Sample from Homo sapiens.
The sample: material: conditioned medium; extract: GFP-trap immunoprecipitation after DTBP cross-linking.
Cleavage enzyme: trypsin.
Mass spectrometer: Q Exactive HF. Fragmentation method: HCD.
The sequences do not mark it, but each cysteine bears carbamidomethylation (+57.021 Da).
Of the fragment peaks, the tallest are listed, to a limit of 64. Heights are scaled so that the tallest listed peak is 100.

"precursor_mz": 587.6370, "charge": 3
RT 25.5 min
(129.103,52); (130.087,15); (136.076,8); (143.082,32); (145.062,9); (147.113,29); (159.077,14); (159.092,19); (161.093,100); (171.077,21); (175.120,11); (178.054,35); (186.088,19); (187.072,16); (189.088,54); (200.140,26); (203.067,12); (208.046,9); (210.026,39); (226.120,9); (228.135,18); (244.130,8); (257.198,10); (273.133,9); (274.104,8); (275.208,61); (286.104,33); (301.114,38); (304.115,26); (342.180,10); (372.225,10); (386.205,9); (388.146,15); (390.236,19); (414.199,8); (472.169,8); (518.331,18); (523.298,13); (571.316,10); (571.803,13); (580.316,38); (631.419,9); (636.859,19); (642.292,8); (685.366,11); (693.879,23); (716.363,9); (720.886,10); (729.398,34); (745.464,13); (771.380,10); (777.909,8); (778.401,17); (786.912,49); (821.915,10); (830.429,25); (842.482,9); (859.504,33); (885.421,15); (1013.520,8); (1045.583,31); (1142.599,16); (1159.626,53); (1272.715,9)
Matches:
1. TSDANINWNNLKDKK 99%
Modified residues: none
Precursor mass error: +2.2 ppm
Matched intensity: 84%
Backbone bonds with an ion: 14 of 14
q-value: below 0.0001
Precursor neutral mass: 1759.889 Da
Residues the ladder does not order: none
Identified fragments:
129.103  y_1-H2O
130.087  y_1-NH3
147.113  y_1
159.077  DA-CO internal
159.092  immonium W
161.093  a_2
171.077  b_2-H2O
186.088  AN internal
187.072  DA internal
189.088  b_2
200.140  NI-CO internal
203.067  SD internal
228.135  NI internal
244.130  KD internal
257.198  y_2-H2O
274.104  SDA internal
275.208  y_2
286.104  b_3-H2O
301.114  DAN internal
304.115  b_3
342.180  NIN internal
372.225  y_3-H2O
388.146  SDAN internal
390.236  y_3
414.199  DANI internal
472.169  b_5-NH3
518.331  y_4
523.298  y_8²⁺
571.316  y_9-H2O²⁺
571.803  y_9-NH3²⁺
580.316  y_9²⁺
631.419  y_5
636.859  y_10²⁺
685.366  y_11-NH3²⁺
693.879  y_11²⁺
720.886  y_12-NH3²⁺
729.398  y_12²⁺
745.464  y_6
777.909  y_13-H2O²⁺
778.401  y_13-NH3²⁺
786.912  y_13²⁺
821.915  y_14-NH3²⁺
830.429  y_14²⁺
842.482  y_7-NH3
859.504  y_7
1045.583  y_8
1142.599  y_9-NH3
1159.626  y_9
1272.715  y_10